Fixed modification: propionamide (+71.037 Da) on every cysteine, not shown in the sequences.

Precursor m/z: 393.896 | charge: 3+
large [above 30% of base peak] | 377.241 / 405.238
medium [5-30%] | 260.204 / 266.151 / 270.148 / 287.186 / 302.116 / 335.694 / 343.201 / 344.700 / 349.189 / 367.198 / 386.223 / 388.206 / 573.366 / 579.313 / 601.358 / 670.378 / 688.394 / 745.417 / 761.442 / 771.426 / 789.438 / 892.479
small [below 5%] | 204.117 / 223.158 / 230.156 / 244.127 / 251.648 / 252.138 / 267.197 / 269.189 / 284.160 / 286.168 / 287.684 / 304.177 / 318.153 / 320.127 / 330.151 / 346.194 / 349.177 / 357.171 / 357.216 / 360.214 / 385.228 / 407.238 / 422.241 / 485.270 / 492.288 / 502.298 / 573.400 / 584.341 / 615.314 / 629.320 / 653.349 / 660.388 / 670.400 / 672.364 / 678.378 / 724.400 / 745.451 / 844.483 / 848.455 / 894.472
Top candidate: SKIYSVNLQK
Estimated confidence: 85%
PTMs: none | Elemental formula: C53H90N14O16 | Calculated monoisotopic mass: 1178.6659 Da | Explained intensity: 16% | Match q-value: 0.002 | Species: Homo sapiens
Annotation:
502.298 → y4
251.648 → y4^2+
601.358 → y5
688.394 → y6
344.700 → y6^2+
492.288 → b4
579.313 → b5
678.378 → b6
485.270 → y4-NH3
584.341 → y5-NH3
670.378 → y6-H2O
335.694 → y6-H2O^2+
388.206 → b7-NH3^2+

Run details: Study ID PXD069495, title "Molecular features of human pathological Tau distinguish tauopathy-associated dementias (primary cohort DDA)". Sampled organism(s): Homo sapiens. Sample details: material: cerebral cortex; clinical group: Alzheimer disease; extract: sarkosyl-insoluble fraction. Cleaved with trypsin. Recorded on timsTOF Pro.